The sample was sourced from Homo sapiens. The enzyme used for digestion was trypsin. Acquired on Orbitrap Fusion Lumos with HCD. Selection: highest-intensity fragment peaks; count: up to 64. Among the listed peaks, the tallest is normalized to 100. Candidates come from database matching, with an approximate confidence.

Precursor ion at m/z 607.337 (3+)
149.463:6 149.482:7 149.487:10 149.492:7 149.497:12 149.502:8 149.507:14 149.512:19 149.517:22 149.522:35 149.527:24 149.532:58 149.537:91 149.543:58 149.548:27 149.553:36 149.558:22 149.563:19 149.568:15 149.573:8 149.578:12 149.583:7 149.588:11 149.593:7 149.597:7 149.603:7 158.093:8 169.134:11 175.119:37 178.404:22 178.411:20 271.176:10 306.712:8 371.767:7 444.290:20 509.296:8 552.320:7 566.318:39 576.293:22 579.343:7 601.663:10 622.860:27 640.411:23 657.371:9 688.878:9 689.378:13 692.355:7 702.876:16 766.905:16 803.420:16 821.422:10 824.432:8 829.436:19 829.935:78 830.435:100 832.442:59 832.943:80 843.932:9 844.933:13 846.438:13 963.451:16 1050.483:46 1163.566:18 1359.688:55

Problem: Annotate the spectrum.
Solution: y1 +R at 175.119, y4 +C[+57.0215]QI at 576.293, y5 +I at 689.378, y6 +N at 803.420, y7 +C[+57.0215] at 963.451, y8 +S at 1050.483, y9 +I at 1163.566, y11 +PV at 1359.688, b6++ at 509.296, b7++ +N at 566.318, b8++ +I at 622.860, b9++ +C[+57.0215] at 702.876, b10++ +Q at 766.905, y1-NH3 at 158.093, y2-NH3 at 271.176, b3-NH3 at 640.411, precursor-NH3+++ at 601.663

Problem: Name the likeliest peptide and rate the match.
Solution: [+304.2071]-RPVISC[+57.0215]NIC[+57.0215]QIR
Conf.: 0.99
Lower-ranked matches: n/a

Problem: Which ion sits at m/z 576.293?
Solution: The m/z 576.293 peak is y4, meaning the last 4 residues (CQIR), charge 1+.

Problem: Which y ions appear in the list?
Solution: y1, y4, y5, y6, y7, y8, y9 and y11.

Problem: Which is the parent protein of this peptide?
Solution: Zinc finger protein 385A (ZNF385A, Q96PM9), residues 71 to 82.

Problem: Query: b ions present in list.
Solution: b6, b7, b8, b9 and b10.